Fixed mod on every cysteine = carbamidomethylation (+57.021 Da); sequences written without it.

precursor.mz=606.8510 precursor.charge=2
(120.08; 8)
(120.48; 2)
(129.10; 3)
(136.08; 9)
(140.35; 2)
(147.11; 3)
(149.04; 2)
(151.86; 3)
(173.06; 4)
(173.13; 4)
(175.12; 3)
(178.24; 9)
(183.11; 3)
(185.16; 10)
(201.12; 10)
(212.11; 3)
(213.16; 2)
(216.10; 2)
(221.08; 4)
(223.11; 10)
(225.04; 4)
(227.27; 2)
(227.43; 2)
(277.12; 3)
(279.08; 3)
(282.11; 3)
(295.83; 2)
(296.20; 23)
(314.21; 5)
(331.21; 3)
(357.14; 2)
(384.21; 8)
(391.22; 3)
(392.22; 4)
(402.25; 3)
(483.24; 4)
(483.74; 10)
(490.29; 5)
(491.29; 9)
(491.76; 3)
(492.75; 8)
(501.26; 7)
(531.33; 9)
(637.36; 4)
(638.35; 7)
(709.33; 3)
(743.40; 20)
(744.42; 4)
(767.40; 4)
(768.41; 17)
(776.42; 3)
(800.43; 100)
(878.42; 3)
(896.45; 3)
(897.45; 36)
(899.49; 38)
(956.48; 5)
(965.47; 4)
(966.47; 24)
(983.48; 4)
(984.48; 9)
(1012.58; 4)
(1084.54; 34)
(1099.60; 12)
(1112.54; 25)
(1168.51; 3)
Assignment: ISLVGPN(deam)SIVGR, confident, 98%
Precursor mass error: +0.0 ppm; Matched intensity: 40%; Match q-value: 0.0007; From protein: Superoxide dismutase [Cu-Zn] (LOC113505811, A0A7E5WV88); Taxon: Trichoplusia ni; Observed mass: 1211.687 Da
Annotation:
173.13: a2
175.12: y1
183.11: b2-H2O
201.12: b2
296.20: b3-H2O
314.21: b3
331.21: y3
531.33: y5
743.40: y7
800.43: y8
899.49: y9
1012.58: y10
1099.60: y11

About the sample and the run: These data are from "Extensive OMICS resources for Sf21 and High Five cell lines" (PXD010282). Species in the dataset: Spodoptera frugiperda and Trichoplusia ni. Proteolysis was carried out with trypsin. Fragment m/z values are singly charged equivalents where a charge could be assigned, and as recorded otherwise.